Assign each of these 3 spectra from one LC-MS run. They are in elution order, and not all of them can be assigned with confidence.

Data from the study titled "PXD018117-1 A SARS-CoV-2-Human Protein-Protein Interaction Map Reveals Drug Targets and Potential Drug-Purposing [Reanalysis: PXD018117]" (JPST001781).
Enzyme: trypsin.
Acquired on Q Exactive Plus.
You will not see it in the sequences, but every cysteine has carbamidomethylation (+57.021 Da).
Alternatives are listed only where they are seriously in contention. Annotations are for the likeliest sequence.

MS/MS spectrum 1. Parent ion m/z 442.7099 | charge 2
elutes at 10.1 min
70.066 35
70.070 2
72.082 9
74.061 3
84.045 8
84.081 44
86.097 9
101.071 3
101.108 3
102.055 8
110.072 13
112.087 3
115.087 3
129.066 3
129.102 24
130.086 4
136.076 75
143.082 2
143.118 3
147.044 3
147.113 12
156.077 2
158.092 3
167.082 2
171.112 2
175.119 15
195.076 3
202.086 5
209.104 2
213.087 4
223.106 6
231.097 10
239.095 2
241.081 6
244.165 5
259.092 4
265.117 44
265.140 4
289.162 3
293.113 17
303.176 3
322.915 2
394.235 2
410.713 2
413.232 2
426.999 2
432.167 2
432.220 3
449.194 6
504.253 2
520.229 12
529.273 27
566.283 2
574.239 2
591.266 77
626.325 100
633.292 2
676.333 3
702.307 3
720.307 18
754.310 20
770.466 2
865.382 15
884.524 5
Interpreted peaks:
626.325 y5
70.066 immonium P
529.273 y4
175.119 y1
231.097 a2
102.055 a1
84.045 immonium E-H2O
241.081 b2-H2O
265.140 y4++
259.092 b2
432.220 y3
303.176 y2
112.087 immonium R-NH3
101.071 immonium Q
158.092 y1-NH3
Proposed sequence: EEPPEQR - 80%; else EEPPQER - 5%; else something else - 15%
Different peptides fit this precursor.
Measured neutral mass: 883.405 Da
Likely interfering peptide: YEAACNR [z=2] - y2 289.162, b2 293.113, y3 449.194, y4 520.229, y5 591.266, y6 720.307

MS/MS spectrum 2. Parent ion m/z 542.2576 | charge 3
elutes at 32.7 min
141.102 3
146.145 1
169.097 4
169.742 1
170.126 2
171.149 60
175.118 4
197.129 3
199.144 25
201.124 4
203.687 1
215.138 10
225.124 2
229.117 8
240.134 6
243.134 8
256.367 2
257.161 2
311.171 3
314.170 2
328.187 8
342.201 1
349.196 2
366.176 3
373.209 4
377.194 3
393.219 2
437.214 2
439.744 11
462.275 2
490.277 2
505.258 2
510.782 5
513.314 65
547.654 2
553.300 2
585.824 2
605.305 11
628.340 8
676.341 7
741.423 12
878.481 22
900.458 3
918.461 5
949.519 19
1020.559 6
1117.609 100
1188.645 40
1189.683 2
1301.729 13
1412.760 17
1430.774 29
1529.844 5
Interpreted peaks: none
Proposed sequence: unidentified
Measured neutral mass: 1623.751 Da

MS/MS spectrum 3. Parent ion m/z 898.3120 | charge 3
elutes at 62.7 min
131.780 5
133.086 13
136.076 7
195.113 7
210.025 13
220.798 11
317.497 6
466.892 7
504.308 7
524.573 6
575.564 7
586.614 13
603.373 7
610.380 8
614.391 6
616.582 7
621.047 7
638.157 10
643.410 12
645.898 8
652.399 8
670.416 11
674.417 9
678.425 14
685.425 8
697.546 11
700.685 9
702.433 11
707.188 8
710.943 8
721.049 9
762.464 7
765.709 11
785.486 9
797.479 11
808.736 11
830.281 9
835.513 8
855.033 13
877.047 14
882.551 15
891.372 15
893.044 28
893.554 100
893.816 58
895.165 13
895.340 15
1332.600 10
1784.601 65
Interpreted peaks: none
Proposed sequence: unknown
Measured neutral mass: 2691.914 Da